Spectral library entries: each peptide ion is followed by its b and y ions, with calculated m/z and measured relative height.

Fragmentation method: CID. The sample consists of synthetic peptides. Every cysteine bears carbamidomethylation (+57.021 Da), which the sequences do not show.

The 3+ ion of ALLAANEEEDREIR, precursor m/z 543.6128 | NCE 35
185.128 10 b2
288.203 1 y2
298.213 8 b3
369.250 5 b4
440.287 3 b5
473.733 1 y7(2+)
595.276 11 y9(2+)
630.794 37 y10(2+)
666.313 72 y11(2+)
722.855 100 y12(2+)

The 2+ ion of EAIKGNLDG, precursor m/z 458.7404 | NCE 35
191.066 26 y2
201.087 22 b2
304.150 7 y3
314.171 2 b3
358.701 100 y7(2+)
363.711 36 b7(2+)
394.219 8 y8(2+)
418.193 4 y4
421.224 14 b8(2+)
442.266 9 b4
475.215 13 y5
603.310 14 y6
613.330 21 b6
716.394 57 y7
726.414 6 b7

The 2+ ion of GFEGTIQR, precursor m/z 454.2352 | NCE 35
175.119 15 y1
205.097 70 b2
259.158 4 y4(2+)
303.178 26 y2
334.140 30 b3
352.190 41 y6(2+)
391.161 7 b4
416.262 33 y3
425.725 7 y7(2+)
492.209 11 b5
517.309 15 y4
574.331 100 y5
605.293 7 b6
703.373 70 y6
733.352 19 b7

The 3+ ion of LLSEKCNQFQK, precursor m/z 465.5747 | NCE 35
227.175 8 b2
422.240 1 y3
541.258 1 y8(2+)
584.774 100 y9(2+)
641.316 5 y10(2+)

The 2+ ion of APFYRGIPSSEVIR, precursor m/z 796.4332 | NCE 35
288.203 1 y2
316.166 3 b3
387.271 11 y3
450.761 3 y8(2+)
479.229 2 b4
516.314 1 y4
557.322 3 y10(2+)
603.346 6 y5
635.330 11 b5
638.854 9 y11(2+)
652.835 2 b12(2+)
690.378 3 y6
692.352 4 b6
709.377 1 b13(2+)
712.388 5 y12(2+)
760.915 13 y13(2+)
787.431 100 y7
805.436 12 b7
900.515 5 y8
902.488 1 b8
957.536 41 y9
989.520 2 b9
1076.552 2 b10
1205.595 24 b11
1276.701 2 y11
1304.663 9 b12
1417.747 16 b13

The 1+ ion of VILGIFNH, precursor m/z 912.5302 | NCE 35
270.120 11 y2
383.265 15 b4
417.188 51 y3
496.349 18 b5
530.272 27 y4
587.294 47 y5
643.418 16 b6
700.378 100 y6
757.461 28 b7
813.462 5 y7

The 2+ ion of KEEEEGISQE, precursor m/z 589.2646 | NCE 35
258.145 4 b2
276.119 5 y2
363.151 42 y3
387.187 3 b3
408.193 2 b7(2+)
451.709 2 b8(2+)
476.235 3 y4
515.738 8 b9(2+)
516.230 13 b4
533.257 12 y5
645.273 15 b5
662.299 6 y6
702.294 6 b6
791.342 9 y7
815.378 100 b7
902.410 17 b8
920.384 2 y8
1030.469 19 b9

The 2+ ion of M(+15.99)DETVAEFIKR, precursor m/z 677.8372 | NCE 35
263.070 15 b2
303.214 8 y2
392.112 19 b3
416.298 12 y3
431.761 4 y7(2+)
482.285 12 y8(2+)
493.160 12 b4
546.806 69 y9(2+)
563.366 46 y4
592.228 12 b5
604.320 8 y10(2+)
663.265 8 b6
692.409 35 y5
763.446 100 y6
792.308 4 b7
862.515 50 y7
963.562 50 y8
1052.460 4 b9
1092.605 15 y9
1207.632 8 y10

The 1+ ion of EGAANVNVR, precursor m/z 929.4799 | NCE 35
274.187 2 y2
329.146 1 b4
388.230 3 y3
443.188 2 b5
487.299 5 y4
542.257 3 b6
601.342 3 y5
656.300 2 b7
672.379 4 y6
743.416 4 y7
755.368 4 b8
800.437 100 y8

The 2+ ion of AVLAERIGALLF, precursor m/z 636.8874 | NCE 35
279.170 14 y2
284.197 3 b3
355.234 8 b4
392.254 5 y3
441.264 5 b9(2+)
463.292 6 y4
484.277 7 b5
497.806 67 b10(2+)
520.313 5 y5
551.835 17 y10(2+)
554.348 100 b11(2+)
601.369 1 y11(2+)
753.462 16 b7
789.498 5 y7
810.483 15 b8
881.520 21 b9
918.541 7 y8
989.578 7 y9
994.604 53 b10
1102.662 5 y10
1107.688 6 b11

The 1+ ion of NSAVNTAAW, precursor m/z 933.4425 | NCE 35
486.231 4 b5
562.262 15 y5
587.278 15 b6
658.315 45 b7
661.330 9 y6
729.353 100 b8
732.367 6 y7
819.400 4 y8

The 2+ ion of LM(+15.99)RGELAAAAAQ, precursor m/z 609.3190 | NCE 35
218.114 17 y2
289.151 13 y3
358.692 2 b6(2+)
360.188 15 y4
417.228 3 b3
429.729 3 b8(2+)
431.225 14 y5
465.247 27 b9(2+)
474.249 3 b4
479.259 14 y10(2+)
500.766 66 b10(2+)
502.262 21 y6
536.284 70 b11(2+)
552.777 3 y11(2+)
603.292 3 b5
615.346 5 y7
716.376 20 b6
744.389 2 y8
787.413 31 b7
801.410 2 y9
858.450 32 b8
929.487 45 b9
957.511 21 y10
1000.524 59 b10
1071.562 100 b11

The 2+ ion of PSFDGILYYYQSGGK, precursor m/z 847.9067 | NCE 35
261.156 2 y3
332.160 4 b3
348.188 7 y4
447.187 33 b4
476.246 5 y5
504.209 7 b5
617.293 22 b6
639.310 28 y6
682.330 1 y12(2+)
730.377 22 b7
755.864 6 y13(2+)
799.380 1 y14(2+)
802.373 55 y7
893.440 13 b8
965.436 84 y8
1056.504 10 b9
1078.520 100 y9
1191.604 9 y10
1219.567 4 b10
1248.626 38 y11
1347.626 4 b11
1363.653 11 y12
1434.658 4 b12
1491.679 2 b13
1510.721 9 y13
1548.701 4 b14
1597.753 3 y14